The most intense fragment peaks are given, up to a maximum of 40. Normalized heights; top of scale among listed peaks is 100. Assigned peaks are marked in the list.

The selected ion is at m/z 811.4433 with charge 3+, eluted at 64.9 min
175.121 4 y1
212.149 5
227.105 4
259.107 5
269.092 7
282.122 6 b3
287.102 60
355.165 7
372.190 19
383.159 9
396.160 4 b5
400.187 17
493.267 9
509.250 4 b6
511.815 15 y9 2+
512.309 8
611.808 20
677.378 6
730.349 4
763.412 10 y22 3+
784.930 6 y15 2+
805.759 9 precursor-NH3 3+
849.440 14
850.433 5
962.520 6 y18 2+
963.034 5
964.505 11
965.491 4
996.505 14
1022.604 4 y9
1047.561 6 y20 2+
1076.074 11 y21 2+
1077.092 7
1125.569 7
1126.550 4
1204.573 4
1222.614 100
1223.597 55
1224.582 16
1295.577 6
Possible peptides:
1. SGHGGLNQLGGAFVN(deam)GRPLPEVVR (probable)
Modifications: deamidation on N15
Chemical formula: C106H170N34O32
Monoisotopic mass: 2431.2720 Da
Bonds covered: 8 of 23
Neutral mass: 2431.308 Da
Residues the ladder does not order: S1-G2, N7-L9, G10-N15, G16-V23

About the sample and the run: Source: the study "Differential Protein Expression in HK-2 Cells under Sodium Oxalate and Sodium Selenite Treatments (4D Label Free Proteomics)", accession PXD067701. The sample material stems from Homo sapiens. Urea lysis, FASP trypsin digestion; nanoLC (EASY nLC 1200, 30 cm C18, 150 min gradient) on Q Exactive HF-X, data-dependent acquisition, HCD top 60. The sample: strain: HK-2; material: cells. Peptides were generated by digestion with trypsin. Fragmentation: HCD.